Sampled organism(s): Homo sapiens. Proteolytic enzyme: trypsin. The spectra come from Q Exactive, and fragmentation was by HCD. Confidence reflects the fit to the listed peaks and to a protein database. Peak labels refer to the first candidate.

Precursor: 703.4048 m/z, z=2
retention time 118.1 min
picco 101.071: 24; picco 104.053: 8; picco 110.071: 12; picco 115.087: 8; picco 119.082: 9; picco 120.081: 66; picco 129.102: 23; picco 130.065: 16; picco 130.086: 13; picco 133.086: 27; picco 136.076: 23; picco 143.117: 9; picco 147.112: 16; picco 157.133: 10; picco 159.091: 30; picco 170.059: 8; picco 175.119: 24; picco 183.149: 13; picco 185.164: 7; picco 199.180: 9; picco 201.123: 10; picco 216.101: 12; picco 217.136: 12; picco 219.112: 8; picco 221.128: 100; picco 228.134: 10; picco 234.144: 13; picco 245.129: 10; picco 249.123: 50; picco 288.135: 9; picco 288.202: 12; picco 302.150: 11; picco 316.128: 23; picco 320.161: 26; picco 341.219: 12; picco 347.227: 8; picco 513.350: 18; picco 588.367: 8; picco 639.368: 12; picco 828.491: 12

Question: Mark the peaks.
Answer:
* 147.112 = y1
* 234.144 = y2
* 347.227 = y3
* 588.367 = y5
* 249.123 = b2
* 320.161 = b3
* 129.102 = y1-H2O
* 130.086 = y1-NH3
* 302.150 = b3-H2O
* 221.128 = a2
* 201.123 = int(SL)
* 219.112 = int(FA)
* 228.134 = int(VQ)
* 341.219 = int(LVQ)
* 101.071 = Imm-Q
* 120.081 = Imm-F

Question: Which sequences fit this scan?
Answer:
#1 TFAAQSLVQLLSK (0.99)